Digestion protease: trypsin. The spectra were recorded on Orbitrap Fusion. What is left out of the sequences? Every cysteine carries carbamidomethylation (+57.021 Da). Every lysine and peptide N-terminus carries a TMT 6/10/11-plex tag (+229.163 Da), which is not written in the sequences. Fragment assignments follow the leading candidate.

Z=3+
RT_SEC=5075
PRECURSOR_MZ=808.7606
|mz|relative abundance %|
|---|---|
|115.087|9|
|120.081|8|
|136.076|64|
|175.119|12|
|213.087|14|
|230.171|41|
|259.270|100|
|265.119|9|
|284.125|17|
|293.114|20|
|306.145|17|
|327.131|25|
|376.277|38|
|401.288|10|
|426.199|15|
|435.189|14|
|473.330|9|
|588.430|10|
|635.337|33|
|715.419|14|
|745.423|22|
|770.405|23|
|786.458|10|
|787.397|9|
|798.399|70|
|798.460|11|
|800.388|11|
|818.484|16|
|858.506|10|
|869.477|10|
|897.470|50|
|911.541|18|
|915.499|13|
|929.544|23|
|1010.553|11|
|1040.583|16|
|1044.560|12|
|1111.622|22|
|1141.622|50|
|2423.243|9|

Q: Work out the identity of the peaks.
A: 798.399 [b6], 136.076 [Imm-Y], 1141.622 [y11], 897.470 [b7], 230.171 [tag ion], 635.337 [b5], 929.544 [y9], 770.405 [a6], 745.423 [y7], 911.541 [y9-18], 284.125 [internal PDA], 213.087 [internal PD], 175.119 [y1], 1010.553 [b8], 869.477 [a7], 858.506 [y8], 401.288 [y3]

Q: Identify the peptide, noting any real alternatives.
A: GAYGGYVLGSEPDAITAGDIIR
Probability correct: 0.99

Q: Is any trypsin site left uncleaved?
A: None.

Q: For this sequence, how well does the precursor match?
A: The computed m/z is 808.7585; the error is therefore +2.6 ppm.

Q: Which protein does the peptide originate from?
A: HTH-type transcriptional regulator CymR (cymR, O34527), residues 60 to 81.